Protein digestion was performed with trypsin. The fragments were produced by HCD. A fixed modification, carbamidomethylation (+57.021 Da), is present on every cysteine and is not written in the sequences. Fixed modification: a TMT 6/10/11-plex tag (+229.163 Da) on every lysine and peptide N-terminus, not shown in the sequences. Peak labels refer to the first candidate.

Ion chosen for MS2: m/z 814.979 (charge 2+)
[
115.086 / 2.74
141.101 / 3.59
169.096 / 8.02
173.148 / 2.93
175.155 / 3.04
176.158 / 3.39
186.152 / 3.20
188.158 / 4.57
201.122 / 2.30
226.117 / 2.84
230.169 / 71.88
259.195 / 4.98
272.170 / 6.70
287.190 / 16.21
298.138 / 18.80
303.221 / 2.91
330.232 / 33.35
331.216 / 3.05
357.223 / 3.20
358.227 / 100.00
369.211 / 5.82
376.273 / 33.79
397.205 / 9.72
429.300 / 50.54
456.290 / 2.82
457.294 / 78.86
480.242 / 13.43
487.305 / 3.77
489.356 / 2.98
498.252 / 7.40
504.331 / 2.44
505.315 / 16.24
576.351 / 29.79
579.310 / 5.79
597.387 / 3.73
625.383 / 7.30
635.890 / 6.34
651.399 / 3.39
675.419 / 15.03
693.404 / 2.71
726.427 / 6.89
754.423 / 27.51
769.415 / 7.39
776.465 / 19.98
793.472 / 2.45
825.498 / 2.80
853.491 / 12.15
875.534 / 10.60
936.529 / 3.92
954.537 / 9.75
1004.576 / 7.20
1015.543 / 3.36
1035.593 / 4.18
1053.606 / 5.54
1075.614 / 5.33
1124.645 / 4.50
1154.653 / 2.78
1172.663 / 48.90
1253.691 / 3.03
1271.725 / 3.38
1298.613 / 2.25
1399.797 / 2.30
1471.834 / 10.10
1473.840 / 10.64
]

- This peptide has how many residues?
  The peptide is 12 residues long.

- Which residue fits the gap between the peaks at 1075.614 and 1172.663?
  Delta = 97.049; match: proline (P) (residue mass 97.053).

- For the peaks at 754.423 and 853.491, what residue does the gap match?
  Observed difference: 99.068. Matching residue: valine (V). Residue mass: 99.068.

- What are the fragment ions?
  * 376.273 = y1
* 505.315 = y2
* 576.351 = y3
* 675.419 = y4
* 776.465 = y5
* 875.534 = y6
* 1004.576 = y7
* 1075.614 = y8
* 1172.663 = y9
* 1271.725 = y10
* 287.190 = b1
* 358.227 = b2
* 457.294 = b3
* 625.383 = b5
* 754.423 = b6
* 853.491 = b7
* 954.537 = b8
* 1053.606 = b9
* 1124.645 = b10
* 1253.691 = b11
* 487.305 = y2-18
* 1154.653 = y9-18
* 936.529 = b8-18
* 1035.593 = b9-18
* 259.195 = a1
* 330.232 = a2
* 429.300 = a3
* 597.387 = a5
* 726.427 = a6
* 825.498 = a7
* 141.101 = int. PA-28
* 169.096 = int. PA
* 201.122 = int. VT
* 298.138 = int. PAE
* 397.205 = int. VPAE
* 498.252 = int. PAEVT
* 230.169 = whole tag

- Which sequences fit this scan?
  GAVPAEVTVAEK (99%)

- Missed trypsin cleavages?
  Zero.

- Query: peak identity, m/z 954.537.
  The m/z 954.537 peak is b8, meaning the first 8 residues (GAVPAEVT), charge 1+.

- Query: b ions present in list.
  b1, b2, b3, b5, b6, b7, b8, b9, b10 and b11.